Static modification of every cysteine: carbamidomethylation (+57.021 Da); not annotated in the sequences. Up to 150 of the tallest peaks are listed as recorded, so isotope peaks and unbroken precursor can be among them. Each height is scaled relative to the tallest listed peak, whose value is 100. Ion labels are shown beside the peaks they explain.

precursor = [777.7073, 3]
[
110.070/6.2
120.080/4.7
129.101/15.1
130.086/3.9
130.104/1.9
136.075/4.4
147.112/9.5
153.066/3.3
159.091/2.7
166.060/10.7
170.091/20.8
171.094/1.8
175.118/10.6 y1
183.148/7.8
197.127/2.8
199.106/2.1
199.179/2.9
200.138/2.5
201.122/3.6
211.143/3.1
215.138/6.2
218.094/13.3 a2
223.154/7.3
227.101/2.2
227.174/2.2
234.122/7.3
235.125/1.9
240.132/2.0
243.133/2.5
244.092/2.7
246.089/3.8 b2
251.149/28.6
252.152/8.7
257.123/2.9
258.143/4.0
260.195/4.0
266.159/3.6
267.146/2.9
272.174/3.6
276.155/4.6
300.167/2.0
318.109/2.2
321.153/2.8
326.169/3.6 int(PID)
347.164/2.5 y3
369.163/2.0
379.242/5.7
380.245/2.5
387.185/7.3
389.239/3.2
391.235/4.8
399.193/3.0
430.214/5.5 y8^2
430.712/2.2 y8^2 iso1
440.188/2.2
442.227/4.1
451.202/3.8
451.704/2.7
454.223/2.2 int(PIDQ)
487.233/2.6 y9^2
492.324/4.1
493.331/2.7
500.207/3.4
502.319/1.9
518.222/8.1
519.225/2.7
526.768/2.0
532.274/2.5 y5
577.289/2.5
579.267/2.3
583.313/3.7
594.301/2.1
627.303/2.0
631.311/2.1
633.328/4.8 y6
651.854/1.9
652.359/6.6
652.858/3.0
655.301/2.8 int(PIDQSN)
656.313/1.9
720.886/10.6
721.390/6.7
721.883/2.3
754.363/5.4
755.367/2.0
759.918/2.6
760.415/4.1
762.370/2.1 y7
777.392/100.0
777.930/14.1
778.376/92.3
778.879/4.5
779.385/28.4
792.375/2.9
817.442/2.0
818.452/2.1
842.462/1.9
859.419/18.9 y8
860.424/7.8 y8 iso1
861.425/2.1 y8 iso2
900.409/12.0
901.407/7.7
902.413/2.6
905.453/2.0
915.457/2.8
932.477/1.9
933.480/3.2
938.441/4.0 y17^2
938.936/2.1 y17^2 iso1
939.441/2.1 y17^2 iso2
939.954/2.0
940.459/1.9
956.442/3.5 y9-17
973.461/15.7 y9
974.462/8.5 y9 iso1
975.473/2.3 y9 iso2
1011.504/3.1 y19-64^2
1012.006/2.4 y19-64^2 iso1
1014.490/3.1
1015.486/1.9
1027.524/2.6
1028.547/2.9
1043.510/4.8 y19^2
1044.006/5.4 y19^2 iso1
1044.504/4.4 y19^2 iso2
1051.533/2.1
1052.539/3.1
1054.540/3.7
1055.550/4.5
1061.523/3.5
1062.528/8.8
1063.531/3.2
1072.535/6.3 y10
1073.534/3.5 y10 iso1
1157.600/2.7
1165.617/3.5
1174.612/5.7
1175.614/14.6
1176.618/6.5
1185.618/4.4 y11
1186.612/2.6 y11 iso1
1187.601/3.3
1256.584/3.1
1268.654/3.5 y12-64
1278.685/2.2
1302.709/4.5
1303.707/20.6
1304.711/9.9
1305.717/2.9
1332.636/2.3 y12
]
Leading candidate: NMPIDQSNVM(ox)LVNPETGKGDR (0.99)
Molecular formula: C95H159N29O35S2; Theoretical neutral mass: 2330.0995 Da; Precursor error: +0.3 ppm; Bond coverage: 12 of 20; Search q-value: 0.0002; Stretches of unproven order: N1-M2, P3-I4, D5-V9, G17-K18, G19-D20

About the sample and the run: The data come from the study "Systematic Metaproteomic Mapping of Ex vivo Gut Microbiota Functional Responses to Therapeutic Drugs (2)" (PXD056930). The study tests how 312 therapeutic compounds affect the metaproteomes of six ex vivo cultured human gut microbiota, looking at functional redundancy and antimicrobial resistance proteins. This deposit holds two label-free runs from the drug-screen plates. Experimental condition: organism: human gut metagenome; material: feces (ex vivo cultured gut microbiota). Digestion was done with trypsin. Fragmentation: HCD; instrument: Orbitrap Exploris 480.